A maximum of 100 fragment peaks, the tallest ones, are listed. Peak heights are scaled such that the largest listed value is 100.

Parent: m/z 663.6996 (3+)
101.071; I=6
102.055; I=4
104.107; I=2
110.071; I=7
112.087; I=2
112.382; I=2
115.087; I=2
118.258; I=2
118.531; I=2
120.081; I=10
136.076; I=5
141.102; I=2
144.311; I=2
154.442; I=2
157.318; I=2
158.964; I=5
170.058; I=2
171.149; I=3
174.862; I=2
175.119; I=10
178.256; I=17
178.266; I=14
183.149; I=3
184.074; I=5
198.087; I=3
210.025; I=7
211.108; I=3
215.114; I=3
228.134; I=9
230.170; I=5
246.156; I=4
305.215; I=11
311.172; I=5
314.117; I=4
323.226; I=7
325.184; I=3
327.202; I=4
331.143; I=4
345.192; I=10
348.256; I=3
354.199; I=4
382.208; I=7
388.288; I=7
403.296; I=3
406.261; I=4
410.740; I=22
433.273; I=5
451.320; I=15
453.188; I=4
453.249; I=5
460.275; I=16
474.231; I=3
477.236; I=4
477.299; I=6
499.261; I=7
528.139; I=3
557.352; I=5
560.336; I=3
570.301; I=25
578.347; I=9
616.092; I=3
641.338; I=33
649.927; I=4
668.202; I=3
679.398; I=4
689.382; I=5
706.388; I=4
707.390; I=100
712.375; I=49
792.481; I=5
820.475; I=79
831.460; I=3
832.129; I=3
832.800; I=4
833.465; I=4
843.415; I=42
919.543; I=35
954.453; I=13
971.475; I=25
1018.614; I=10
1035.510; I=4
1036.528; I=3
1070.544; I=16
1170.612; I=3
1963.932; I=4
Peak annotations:
101.07: immonium Q
102.06: immonium E
112.09: immonium R-NH3
175.12: y1
215.11: y2-NH3
228.13: VQ internal
305.22: cleaved tag
327.20: VVQ internal
331.14: QMA internal
406.26: b1
477.30: b2
499.26: y5
560.34: b3-H2O
570.30: y6
578.35: b3
641.34: y7
679.40: a4
689.38: b4-H2O
707.39: b4
712.38: y8
792.48: a5
820.48: b5
843.42: y9
919.54: b6
954.45: y10-NH3
971.48: y10
1018.61: b7
1070.54: y11
Sequence: [TMTpro]-TATEIVVQMAAAN[Ammonia-loss]GIGR 0.35
Precursor neutral mass: 1988.077 Da

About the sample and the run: This sample is of Mus musculus origin. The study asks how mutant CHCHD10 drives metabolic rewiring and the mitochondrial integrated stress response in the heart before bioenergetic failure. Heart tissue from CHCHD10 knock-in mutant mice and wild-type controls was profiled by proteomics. Sample conditions: material: heart. Protein digestion was performed with trypsin. Which instrument and fragmentation? Orbitrap Fusion Lumos and HCD.